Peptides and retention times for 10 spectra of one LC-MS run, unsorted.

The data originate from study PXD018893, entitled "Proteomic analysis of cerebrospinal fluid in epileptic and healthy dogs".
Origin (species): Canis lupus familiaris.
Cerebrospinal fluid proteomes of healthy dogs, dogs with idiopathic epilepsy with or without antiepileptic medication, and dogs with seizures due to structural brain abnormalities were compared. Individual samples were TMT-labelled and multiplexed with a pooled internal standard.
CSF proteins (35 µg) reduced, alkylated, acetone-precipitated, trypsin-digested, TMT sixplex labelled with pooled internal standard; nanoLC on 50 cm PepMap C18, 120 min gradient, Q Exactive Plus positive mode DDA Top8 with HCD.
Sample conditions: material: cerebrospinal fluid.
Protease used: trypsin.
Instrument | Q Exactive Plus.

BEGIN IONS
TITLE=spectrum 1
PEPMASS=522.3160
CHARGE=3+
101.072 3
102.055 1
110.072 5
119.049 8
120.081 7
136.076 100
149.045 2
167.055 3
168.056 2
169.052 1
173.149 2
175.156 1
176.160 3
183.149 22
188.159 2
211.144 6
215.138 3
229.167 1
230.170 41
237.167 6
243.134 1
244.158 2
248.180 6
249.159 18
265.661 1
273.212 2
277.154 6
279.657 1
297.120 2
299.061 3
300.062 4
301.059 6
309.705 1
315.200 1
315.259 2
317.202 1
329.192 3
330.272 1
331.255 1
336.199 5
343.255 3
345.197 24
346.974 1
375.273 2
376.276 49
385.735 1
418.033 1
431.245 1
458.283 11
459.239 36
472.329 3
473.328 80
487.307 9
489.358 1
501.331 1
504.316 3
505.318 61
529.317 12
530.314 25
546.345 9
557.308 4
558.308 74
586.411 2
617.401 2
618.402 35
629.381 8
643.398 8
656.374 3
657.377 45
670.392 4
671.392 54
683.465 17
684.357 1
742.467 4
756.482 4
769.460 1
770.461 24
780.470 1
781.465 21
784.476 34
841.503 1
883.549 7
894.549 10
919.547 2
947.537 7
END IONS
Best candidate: [TMT6plex]-N[Deamidated]NVILYLEK[TMT6plex] (0.98)
Marked peaks: imm E 102.055 | imm Y 136.076 | internal-LE-CO 215.138 | intact tag 230.170 | internal-LE 243.134 | y(2)-H2O++ 244.158 | internal-LY-CO 249.159 | internal-LY 277.154 | y(3)++ 309.705 | a(1) 317.202 | b(1) 345.197 | y(1) 376.276 | a(2) 431.245 | b(2) 459.239 | y(2)-H2O 487.307 | y(6)++ 504.316 | y(2) 505.318 | a(3) 530.314 | b(3) 558.308 | y(3) 618.402 | a(4) 643.398 | b(4) 671.392 | a(5) 756.482 | y(4) 781.465 | b(5) 784.476 | y(5) 894.549 | a(6) 919.547 | b(6) 947.537
tR = 99.8 min

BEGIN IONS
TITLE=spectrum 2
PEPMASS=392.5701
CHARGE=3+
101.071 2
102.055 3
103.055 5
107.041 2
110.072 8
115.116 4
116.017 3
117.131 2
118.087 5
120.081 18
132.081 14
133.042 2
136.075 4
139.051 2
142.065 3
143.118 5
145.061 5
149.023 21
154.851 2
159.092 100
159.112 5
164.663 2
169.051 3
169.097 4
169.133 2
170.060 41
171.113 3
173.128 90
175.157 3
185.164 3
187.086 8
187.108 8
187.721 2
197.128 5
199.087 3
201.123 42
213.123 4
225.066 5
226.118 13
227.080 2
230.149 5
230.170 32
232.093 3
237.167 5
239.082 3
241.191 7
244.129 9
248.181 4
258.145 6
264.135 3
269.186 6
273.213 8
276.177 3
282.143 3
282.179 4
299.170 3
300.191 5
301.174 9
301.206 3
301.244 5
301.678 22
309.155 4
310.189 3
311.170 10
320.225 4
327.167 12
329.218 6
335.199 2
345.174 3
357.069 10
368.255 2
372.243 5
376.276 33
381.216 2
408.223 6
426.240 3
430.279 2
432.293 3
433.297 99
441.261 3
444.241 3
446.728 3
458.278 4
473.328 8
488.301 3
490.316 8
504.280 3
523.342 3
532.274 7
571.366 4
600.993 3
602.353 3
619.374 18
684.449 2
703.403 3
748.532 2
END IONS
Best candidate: SLVSGLWGK[TMT6plex] (0.98)
Marked peaks: internal-GL-CO 143.118 | internal-SG 145.061 | imm W 159.092 | internal-VS-CO 159.112 | internal-VS-H2O 169.097 | internal-GL 171.113 | a(2) 173.128 | internal-VS 187.108 | b(2) 201.123 | internal-VSG-H2O 226.118 | intact tag 230.170 | internal-VSG 244.129 | internal-SGL 258.145 | b(3)-H2O 282.179 | b(3) 300.191 | y(3)-NH3++ 301.678 | y(3)++ 310.189 | y(1) 376.276 | b(5)-H2O 426.240 | y(2) 433.297 | b(5) 444.241 | y(7)++ 488.301 | y(3)-NH3 602.353 | y(3) 619.374
tR = 91.0 min

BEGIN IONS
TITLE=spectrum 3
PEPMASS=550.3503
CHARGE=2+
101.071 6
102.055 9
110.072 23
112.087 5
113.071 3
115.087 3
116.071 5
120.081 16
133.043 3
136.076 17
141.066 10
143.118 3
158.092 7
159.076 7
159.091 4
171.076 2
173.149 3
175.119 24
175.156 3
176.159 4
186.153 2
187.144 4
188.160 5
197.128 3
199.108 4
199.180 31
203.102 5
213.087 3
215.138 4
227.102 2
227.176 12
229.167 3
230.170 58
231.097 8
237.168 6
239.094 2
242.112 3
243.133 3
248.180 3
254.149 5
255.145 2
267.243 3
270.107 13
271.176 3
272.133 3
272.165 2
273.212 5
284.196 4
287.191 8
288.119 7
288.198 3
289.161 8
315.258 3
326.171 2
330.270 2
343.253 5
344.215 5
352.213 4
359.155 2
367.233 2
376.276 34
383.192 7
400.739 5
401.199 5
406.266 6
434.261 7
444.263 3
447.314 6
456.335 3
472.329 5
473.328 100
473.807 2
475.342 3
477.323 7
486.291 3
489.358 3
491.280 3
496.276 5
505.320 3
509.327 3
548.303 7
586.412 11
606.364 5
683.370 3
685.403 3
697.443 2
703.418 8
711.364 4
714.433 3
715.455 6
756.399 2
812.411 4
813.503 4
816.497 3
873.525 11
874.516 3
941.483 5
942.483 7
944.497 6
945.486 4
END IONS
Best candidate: LLGTELPK[TMT6plex] (0.99)
Marked peaks: imm E 102.055 | a(2) 199.180 | b(2) 227.176 | intact tag 230.170 | internal-GTE-H2O 270.107 | b(3) 284.196 | internal-GTE 288.119 | b(4)-H2O 367.233 | y(1) 376.276 | y(2) 473.328 | b(5)-H2O 496.276 | y(3) 586.412 | y(4)-H2O 697.443 | y(4) 715.455 | y(5) 816.497 | y(6) 873.525
tR = 73.2 min

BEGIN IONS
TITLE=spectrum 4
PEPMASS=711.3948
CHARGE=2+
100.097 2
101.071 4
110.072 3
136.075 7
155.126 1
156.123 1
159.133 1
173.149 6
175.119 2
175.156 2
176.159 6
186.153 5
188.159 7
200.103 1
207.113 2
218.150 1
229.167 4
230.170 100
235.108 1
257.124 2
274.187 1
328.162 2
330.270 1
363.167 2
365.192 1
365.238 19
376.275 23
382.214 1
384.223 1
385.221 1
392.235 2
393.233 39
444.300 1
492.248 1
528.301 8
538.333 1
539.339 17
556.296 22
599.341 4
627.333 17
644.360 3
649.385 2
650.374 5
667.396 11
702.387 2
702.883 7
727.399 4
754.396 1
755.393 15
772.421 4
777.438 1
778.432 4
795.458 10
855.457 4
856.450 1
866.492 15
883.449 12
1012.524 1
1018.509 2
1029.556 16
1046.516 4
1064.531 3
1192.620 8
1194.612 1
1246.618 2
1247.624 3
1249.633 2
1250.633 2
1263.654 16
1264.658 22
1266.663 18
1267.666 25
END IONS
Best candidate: [TMT6plex]-YYAQQYK[TMT6plex] (0.99)
Marked peaks: imm Q 101.071 | imm Y 136.075 | internal-AQ 200.103 | internal-YA-CO 207.113 | intact tag 230.170 | internal-YA 235.108 | internal-QQ 257.124 | internal-AQQ 328.162 | internal-YAQ 363.167 | a(1) 365.238 | y(1) 376.275 | b(1) 393.233 | a(2) 528.301 | y(2) 539.339 | b(2) 556.296 | a(3) 599.341 | b(3) 627.333 | y(3)-H2O 649.385 | y(3)-NH3 650.374 | y(3) 667.396 | parent-H2O++ 702.387 | parent-NH3++ 702.883 | a(4) 727.399 | b(4) 755.393 | y(4)-NH3 778.432 | y(4) 795.458 | a(5) 855.457 | y(5) 866.492 | b(5) 883.449 | y(6)-NH3 1012.524 | y(6) 1029.556 | b(6) 1046.516
tR = 65.5 min

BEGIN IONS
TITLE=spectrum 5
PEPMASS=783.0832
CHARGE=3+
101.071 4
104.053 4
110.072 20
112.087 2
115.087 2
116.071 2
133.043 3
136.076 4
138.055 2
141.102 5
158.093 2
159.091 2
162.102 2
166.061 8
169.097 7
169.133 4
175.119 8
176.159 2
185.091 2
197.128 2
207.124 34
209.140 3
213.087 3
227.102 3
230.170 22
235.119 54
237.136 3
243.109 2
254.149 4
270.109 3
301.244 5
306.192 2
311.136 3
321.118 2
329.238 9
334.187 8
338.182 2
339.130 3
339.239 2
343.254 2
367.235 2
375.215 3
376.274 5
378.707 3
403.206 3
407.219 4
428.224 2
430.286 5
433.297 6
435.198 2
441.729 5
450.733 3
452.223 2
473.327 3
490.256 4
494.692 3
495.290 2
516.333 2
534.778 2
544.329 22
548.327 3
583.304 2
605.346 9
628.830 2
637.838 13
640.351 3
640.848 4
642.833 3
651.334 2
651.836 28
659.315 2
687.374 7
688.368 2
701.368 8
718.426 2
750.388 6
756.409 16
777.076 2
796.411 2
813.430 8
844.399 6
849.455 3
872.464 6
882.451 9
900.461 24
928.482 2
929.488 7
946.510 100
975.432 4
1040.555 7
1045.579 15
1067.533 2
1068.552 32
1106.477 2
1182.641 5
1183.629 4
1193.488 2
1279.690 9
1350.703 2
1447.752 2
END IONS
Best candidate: [TMT6plex]-VTNPDGSPAPHVPVGIQNYR (0.99)
Marked peaks: imm Q 101.071 | imm H 110.072 | imm R-NH3 112.087 | imm Y 136.076 | internal-PA-CO 141.102 | y(1)-NH3 158.093 | internal-PA 169.097 | internal-VP-CO 169.133 | y(1) 175.119 | internal-SP 185.091 | internal-VP 197.128 | internal-PH-CO 207.124 | internal-HV-CO 209.140 | internal-PD 213.087 | intact tag 230.170 | internal-PH 235.119 | internal-HV 237.136 | internal-QN 243.109 | internal-PVG 254.149 | internal-PDG 270.109 | a(1) 301.244 | b(1) 329.238 | internal-PHV 334.187 | y(2) 338.182 | internal-PVGI 367.235 | internal-PAPH 403.206 | b(2) 430.286 | y(3)-NH3 435.198 | y(3) 452.223 | internal-PVGIQ 495.290 | a(3) 516.333 | b(3) 544.329 | y(10)-NH3++ 583.304 | y(11)++ 640.351 | y(11)++ isotope 640.848 | b(11)-H2O++ 642.833 | b(11)++ 651.836 | b(12)++ 701.368 | y(6) 750.388 | b(5) 756.409 | parent-H2O+++ 777.076 | b(6) 813.430 | y(7) 849.455 | a(7) 872.464 | b(7)-H2O 882.451 | b(7) 900.461 | y(8)-NH3 929.488 | y(8) 946.510 | a(9) 1040.555 | y(9) 1045.579 | b(9) 1068.552 | y(10) 1182.641 | y(11) 1279.690
tR = 73.9 min

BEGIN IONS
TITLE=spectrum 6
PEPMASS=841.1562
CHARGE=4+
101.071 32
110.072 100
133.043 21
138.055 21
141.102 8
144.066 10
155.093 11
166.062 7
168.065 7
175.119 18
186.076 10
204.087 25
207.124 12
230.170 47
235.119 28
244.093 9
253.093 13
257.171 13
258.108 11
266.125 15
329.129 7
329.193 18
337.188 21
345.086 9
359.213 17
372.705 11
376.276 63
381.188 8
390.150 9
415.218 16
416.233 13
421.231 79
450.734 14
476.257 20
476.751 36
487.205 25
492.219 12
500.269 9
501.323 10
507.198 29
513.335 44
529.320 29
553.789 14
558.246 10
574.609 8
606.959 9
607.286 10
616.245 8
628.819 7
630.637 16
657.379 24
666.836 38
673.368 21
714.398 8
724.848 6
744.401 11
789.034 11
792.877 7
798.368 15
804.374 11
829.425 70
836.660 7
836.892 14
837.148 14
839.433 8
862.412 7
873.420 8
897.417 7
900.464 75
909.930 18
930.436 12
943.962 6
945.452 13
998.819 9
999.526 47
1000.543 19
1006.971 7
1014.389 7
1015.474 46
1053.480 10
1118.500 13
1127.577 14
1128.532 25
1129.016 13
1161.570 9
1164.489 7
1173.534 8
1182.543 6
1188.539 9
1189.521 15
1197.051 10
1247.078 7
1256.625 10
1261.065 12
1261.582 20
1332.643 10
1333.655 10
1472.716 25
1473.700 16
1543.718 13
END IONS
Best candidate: [TMT6plex]-EGLQGDAVQETDAPHHDPEHQPAC[Carbamidomethyl]HK[TMT6plex] (0.99)
Marked peaks: imm Q 101.071 | imm H 110.072 | imm C(cam) 133.043 | internal-PH-CO 207.124 | intact tag 230.170 | internal-PH 235.119 | internal-GDA 244.093 | internal-HD 253.093 | y(2)++ 257.171 | internal-QE 258.108 | internal-HQ 266.125 | internal-PAC[Carbamidomethyl] 329.129 | y(3)++ 337.188 | b(1) 359.213 | y(4)++ 372.705 | y(1) 376.276 | internal-HHD 390.150 | b(2) 416.233 | y(5)++ 421.231 | y(6)-NH3++ 476.751 | internal-PHHD 487.205 | internal-PEHQ 492.219 | a(3) 501.323 | y(2) 513.335 | b(3) 529.320 | y(7)++ 553.789 | y(12)+++ 574.609 | y(13)+++ 606.959 | y(14)+++ 630.637 | b(4) 657.379 | y(9)++ 666.836 | y(3) 673.368 | b(5) 714.398 | y(4) 744.401 | y(11)++ 792.877 | b(20)+++ 798.368 | b(6) 829.425 | parent-H2O++++ 836.660 | parent-NH3++++ 836.892 | parent-NH3++++ isotope 837.148 | b(22)+++ 873.420 | b(7) 900.464 | y(13)++ 909.930 | y(14)++ 945.452 | b(8) 999.526 | b(17)-NH3++ 1006.971 | b(17)++ 1015.474 | y(16)++ 1053.480 | b(9) 1127.577 | b(19)++ 1128.532 | y(18)-NH3++ 1173.534 | b(20)-NH3++ 1188.539 | b(20)++ 1197.051 | b(10) 1256.625 | b(21)++ 1261.065 | b(12) 1472.716 | y(24)++ 1473.700 | b(13) 1543.718
tR = 53.5 min

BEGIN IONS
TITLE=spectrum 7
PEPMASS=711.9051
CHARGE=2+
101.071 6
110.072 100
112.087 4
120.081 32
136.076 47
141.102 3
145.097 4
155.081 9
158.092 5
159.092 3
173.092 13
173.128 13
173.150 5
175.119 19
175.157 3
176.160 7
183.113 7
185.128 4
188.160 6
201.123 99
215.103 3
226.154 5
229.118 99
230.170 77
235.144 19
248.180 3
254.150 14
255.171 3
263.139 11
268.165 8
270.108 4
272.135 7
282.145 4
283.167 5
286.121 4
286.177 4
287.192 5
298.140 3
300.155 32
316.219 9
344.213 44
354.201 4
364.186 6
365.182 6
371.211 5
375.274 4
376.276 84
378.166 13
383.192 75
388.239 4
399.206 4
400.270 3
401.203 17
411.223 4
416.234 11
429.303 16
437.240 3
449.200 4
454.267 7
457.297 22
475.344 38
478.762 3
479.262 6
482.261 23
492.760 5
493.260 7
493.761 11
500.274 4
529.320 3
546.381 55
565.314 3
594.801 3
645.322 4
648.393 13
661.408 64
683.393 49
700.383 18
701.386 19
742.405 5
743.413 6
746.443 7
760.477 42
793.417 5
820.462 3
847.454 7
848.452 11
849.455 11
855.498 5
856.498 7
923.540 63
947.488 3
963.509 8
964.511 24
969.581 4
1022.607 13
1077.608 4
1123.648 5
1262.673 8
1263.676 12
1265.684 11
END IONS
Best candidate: DLATVYVDAVK[TMT6plex] (0.99)
Marked peaks: imm Y 136.076 | internal-AT-CO 145.097 | internal-AT-H2O 155.081 | internal-AT 173.092 | internal-LA 185.128 | a(2) 201.123 | internal-VD 215.103 | b(2) 229.118 | intact tag 230.170 | internal-VY-CO 235.144 | internal-VY 263.139 | internal-LAT-H2O 268.165 | b(3)-H2O 282.145 | internal-LAT 286.177 | b(3) 300.155 | internal-TVY 364.186 | y(1) 376.276 | internal-YVD 378.166 | b(4)-H2O 383.192 | b(4) 401.203 | internal-YVDA 449.200 | y(2) 475.344 | b(5)-H2O 482.261 | b(5) 500.274 | y(3) 546.381 | b(6)-H2O 645.322 | y(4) 661.408 | y(5) 760.477 | y(6) 923.540 | y(7) 1022.607 | y(8) 1123.648
tR = 92.3 min

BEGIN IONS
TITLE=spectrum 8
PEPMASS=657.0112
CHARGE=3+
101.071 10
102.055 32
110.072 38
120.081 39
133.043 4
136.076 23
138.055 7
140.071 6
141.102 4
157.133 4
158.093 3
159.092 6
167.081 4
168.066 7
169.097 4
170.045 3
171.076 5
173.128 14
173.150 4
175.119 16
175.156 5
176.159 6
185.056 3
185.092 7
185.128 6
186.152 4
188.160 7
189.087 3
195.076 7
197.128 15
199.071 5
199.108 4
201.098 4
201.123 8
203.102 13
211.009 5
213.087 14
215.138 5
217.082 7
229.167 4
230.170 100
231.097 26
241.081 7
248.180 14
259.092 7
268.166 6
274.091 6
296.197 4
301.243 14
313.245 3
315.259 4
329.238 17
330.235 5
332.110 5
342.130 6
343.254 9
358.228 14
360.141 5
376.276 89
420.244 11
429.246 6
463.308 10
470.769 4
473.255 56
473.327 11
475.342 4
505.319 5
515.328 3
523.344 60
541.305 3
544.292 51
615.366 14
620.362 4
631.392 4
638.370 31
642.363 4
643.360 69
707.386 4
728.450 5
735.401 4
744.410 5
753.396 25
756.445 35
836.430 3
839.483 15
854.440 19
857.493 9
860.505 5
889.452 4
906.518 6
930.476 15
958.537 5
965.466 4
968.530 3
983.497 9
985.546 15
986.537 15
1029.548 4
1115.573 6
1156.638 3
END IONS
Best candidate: [TMT6plex]-QN[Deamidated]AVLTEETDDFK[TMT6plex] (0.98)
Marked peaks: imm Q 101.071 | imm E 102.055 | imm F 120.081 | internal-TD-CO 189.087 | internal-LT-H2O 197.128 | internal-TD-H2O 199.071 | internal-TE-CO 203.102 | internal-TE-H2O 213.087 | internal-LT 215.138 | internal-TD 217.082 | intact tag 230.170 | internal-TE 231.097 | internal-EE-H2O 241.081 | internal-EE 259.092 | a(1) 330.235 | internal-TDD 332.110 | internal-TEE-H2O 342.130 | b(1) 358.228 | internal-TEE 360.141 | y(1) 376.276 | b(2) 473.255 | y(2) 523.344 | b(3) 544.292 | a(4) 615.366 | y(3)-H2O 620.362 | y(3) 638.370 | b(4) 643.360 | a(5) 728.450 | y(4) 753.396 | b(5) 756.445 | y(5)-H2O 836.430 | b(6)-H2O 839.483 | y(5) 854.440 | b(6) 857.493 | a(7) 958.537 | b(7)-H2O 968.530 | b(7) 986.537 | b(8) 1115.573
tR = 84.2 min

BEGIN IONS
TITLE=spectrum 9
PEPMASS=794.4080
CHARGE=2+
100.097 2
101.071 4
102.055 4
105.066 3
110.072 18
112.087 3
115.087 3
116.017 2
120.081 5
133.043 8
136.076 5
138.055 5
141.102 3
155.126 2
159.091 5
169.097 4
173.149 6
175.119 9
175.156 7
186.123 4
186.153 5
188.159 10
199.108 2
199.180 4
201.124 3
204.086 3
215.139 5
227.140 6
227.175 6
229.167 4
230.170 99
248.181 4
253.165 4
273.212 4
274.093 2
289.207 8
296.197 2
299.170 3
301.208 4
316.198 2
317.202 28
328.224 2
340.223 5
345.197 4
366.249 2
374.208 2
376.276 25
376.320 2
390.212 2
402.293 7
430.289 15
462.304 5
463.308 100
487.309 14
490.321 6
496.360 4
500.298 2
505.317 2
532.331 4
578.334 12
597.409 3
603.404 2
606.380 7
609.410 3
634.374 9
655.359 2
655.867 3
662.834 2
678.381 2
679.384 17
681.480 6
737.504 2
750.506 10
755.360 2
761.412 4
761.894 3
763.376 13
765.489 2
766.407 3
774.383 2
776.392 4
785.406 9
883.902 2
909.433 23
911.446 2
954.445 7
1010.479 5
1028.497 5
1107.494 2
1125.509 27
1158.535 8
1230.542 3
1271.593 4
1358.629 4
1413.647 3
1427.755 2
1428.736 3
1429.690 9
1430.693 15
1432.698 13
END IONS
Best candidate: [TMT6plex]-SLGFC[Carbamidomethyl]DTN[Deamidated]SK[TMT6plex] (0.99)
Marked peaks: imm F 120.081 | imm C(cam) 133.043 | intact tag 230.170 | a(1) 289.207 | b(1) 317.202 | y(1) 376.276 | a(2) 402.293 | b(2) 430.289 | y(2) 463.308 | b(3) 487.309 | y(3) 578.334 | a(4) 606.380 | b(4) 634.374 | y(4) 679.384 | b(5)-H2O 776.392 | parent-H2O++ 785.406 | b(6) 909.433 | y(6) 954.445 | b(7) 1010.479 | b(8)-H2O 1107.494 | b(8) 1125.509 | y(8) 1158.535
tR = 75.8 min

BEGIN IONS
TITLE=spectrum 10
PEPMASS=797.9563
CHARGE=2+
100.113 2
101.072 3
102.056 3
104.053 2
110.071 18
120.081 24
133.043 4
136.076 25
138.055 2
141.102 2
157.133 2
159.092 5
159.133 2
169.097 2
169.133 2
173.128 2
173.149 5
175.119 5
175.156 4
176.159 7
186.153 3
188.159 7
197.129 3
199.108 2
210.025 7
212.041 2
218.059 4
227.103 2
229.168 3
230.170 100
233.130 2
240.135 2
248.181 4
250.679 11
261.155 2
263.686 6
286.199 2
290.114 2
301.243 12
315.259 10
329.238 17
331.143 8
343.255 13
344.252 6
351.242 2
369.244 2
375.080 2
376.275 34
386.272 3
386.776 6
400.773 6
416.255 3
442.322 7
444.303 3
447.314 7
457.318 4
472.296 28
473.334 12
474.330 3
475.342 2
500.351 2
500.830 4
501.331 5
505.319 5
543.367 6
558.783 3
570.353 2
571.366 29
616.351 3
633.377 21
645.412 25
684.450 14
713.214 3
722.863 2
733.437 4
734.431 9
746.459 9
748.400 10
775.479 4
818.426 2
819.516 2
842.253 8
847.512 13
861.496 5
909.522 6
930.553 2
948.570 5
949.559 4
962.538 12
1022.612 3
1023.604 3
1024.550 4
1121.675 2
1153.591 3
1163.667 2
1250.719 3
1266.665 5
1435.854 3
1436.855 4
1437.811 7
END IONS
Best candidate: [TMT6plex]-VLEYLN[Deamidated]QEK[TMT6plex] (0.99)
Marked peaks: imm Q 101.072 | imm E 102.056 | imm Y 136.076 | intact tag 230.170 | a(1) 301.243 | b(1) 329.238 | y(1) 376.275 | b(2) 442.322 | y(2) 505.319 | a(3) 543.367 | b(3) 571.366 | y(3)-NH3 616.351 | y(3) 633.377 | b(4) 734.431 | y(4) 748.400 | a(5) 819.516 | b(5) 847.512 | y(5) 861.496 | b(6) 962.538 | y(6) 1024.550 | y(7) 1153.591 | y(8) 1266.665
tR = 88.7 min